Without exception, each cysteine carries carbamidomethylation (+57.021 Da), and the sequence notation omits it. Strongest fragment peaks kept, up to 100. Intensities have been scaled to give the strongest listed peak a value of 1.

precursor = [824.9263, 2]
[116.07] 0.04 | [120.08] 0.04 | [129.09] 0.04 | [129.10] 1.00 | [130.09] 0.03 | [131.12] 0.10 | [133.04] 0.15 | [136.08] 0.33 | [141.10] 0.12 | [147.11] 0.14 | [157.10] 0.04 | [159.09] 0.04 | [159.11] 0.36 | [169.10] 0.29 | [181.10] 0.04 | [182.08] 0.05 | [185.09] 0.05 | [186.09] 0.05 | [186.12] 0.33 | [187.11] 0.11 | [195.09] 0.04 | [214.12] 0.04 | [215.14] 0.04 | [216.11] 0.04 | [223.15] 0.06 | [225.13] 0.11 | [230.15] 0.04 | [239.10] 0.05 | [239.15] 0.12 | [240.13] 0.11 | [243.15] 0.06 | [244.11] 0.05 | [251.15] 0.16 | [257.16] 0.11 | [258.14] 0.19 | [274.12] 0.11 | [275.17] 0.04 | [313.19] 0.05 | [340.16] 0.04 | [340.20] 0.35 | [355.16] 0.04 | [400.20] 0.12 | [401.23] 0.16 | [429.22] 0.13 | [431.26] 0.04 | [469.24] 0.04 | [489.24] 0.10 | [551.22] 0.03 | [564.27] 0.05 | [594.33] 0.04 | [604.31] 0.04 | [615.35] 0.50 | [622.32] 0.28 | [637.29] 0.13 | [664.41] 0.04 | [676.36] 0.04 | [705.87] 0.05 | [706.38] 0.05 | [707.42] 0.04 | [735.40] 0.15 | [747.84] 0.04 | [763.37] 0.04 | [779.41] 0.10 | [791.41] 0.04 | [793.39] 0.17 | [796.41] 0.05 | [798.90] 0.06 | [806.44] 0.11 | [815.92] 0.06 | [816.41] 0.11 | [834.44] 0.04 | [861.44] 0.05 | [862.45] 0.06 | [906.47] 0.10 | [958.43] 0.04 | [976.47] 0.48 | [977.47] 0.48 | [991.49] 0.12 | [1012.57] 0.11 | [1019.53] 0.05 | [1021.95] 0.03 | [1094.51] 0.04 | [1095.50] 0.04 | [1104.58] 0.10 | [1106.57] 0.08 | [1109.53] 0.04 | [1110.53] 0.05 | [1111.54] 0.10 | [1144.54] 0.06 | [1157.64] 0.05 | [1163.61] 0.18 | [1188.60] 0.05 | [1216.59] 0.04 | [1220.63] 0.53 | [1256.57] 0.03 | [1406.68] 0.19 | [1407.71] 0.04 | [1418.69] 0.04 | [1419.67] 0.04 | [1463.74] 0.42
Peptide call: GKGWGGSLLRPEATGY 0.99
Formula: C74H113N21O22
Error: +0.7 ppm
Explained intensity: 33%
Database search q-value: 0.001
Organism: Nematostella vectensis
Peptide ends: one end was not made by the enzyme
Order taken from the database: S7-L8, P11-T14
Fragment ions: 182.08 y1; 239.10 y2; 637.29 y6; 793.39 y7; 906.47 y8; 1106.57 y10; 1163.61 y11; 1220.63 y12; 1463.74 y14; 796.41 y15++; 186.12 b2; 243.15 b3; 429.22 b4; 1012.57 b10; 705.87 b14++; 169.10 b2-NH3; 225.13 b3-H2O; 401.23 a4; 815.92 parent-H2O++; 816.41 parent-NH3++; 240.13 int(GSL-H2O); 258.14 int(GSL); 136.08 imm. Y; 159.09 imm. W; 706.38 b14++ M+1

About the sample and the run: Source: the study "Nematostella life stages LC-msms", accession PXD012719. Taxon: Nematostella vectensis. The protein sample was treated with trypsin for digestion. Spectra from Q Exactive, fragmentation method HCD.